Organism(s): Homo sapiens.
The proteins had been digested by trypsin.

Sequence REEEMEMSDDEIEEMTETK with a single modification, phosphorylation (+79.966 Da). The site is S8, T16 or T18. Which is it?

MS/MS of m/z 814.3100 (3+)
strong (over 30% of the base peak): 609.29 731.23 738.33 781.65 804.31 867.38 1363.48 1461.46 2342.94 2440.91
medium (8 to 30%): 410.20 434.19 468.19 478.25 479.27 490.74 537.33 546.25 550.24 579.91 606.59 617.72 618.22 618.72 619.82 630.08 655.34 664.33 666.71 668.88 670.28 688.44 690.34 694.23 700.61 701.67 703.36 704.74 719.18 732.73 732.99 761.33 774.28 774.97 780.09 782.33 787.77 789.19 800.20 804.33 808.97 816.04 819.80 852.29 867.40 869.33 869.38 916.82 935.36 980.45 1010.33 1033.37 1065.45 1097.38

It sits on S8: REEEMEMS[+79.9663]DDEIEEMTETK. Ion evidence (y5 at 609.29, y6 at 738.33 and b11 at 1461.46) fits S8, not T16. y5 at 609.29, y6 at 738.33 and b11 at 1461.46 can be matched with the modification on S8, but not with it on T18.

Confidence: very high
Ion assignments: 478.25 y4 | 609.29 y5 | 738.33 y6 | 867.38 y7 | 434.19 y7++ | 490.74 y8++ | 670.28 y11++ | 804.31 b6 | 935.36 b7 | 468.19 b7++ | 666.71 b10++ | 1461.46 b11 | 731.23 b11++ | 787.77 b12++ | 852.29 b13++ | 916.82 b14++ | 1097.38 b17++ | 546.25 y9-H2O++ | 617.72 b10-H3PO4++ | 1363.48 b11-H3PO4 | 781.65 precursor-H3PO4+++ | 2440.91 precursor | 618.22 b10-H3PO4++ isotope | 618.72 b10-H3PO4++ 2nd isotope